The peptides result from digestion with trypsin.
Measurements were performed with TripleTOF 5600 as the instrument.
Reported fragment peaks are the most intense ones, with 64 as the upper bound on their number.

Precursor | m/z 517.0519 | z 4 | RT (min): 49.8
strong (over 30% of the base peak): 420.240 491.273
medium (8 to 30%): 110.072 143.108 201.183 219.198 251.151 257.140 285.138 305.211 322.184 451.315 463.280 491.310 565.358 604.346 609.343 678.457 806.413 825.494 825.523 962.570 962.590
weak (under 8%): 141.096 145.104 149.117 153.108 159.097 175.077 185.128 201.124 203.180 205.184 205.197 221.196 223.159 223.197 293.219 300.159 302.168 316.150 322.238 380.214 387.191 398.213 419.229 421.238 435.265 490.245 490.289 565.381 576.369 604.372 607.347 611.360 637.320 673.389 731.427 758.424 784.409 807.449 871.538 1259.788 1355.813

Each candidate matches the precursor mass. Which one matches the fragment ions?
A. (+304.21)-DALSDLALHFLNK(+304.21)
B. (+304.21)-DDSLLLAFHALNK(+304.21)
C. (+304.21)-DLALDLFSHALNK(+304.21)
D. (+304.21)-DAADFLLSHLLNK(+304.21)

A: (+304.21)-DALSDLALHFLNK(+304.21). Count of matched b and y ions: 11 for A, 4 for B, 6 for C and 5 for D.

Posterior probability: 0.99
Identified fragments:
Imm-H: 110.072
int AL: 185.128
int LS: 201.124
int LH: 251.151
int HF-CO: 257.140
int HF: 285.138
cleaved tag: 305.211
int LSD: 316.150
int ALSD: 387.191
b1: 420.240
y1: 451.315
a2: 463.280
b2: 491.273
y2: 565.358
a3: 576.369
b3: 604.372
b4-H2O: 673.389
y3: 678.457
y10^2+: 731.427
b5: 806.413
y4: 825.523
y5: 962.570
y8: 1259.788